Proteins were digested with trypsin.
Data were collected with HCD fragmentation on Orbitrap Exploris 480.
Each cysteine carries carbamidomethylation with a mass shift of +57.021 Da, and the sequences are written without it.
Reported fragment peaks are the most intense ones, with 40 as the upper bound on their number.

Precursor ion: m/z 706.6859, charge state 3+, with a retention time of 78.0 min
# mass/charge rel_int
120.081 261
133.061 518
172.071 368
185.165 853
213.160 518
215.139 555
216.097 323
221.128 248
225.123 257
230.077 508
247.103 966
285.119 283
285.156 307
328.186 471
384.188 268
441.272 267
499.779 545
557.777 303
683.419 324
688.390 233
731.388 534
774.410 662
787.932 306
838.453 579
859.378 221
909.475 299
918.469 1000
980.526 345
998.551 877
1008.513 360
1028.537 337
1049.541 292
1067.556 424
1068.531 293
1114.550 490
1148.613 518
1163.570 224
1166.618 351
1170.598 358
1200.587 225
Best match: NTSVPFGISTPDQPNISSTR
Match probability: 60%
Next best: something unlisted 40%
Measured neutral mass: 2117.036 Da
Assignments:
| m/z | ion |
|---|---|
| 120.08 | F immonium |
| 216.10 | b2+ |
| 285.12 | b3-H2O+ |
| 384.19 | b4-H2O+ |
| 557.78 | y10++ |
| 774.41 | y7+ |
| 1114.55 | y10+ |
Apparently also in the isolation window: VLDLIAHM(ox)ASVNN (2+, m/z 706.87): y1+ 133.06, b2+ 213.16, y2+ 247.10, b3+ 328.19, b4+ 441.27, y8+ 859.38, b9+ 980.53, b10+ 1067.56, b11+ 1166.62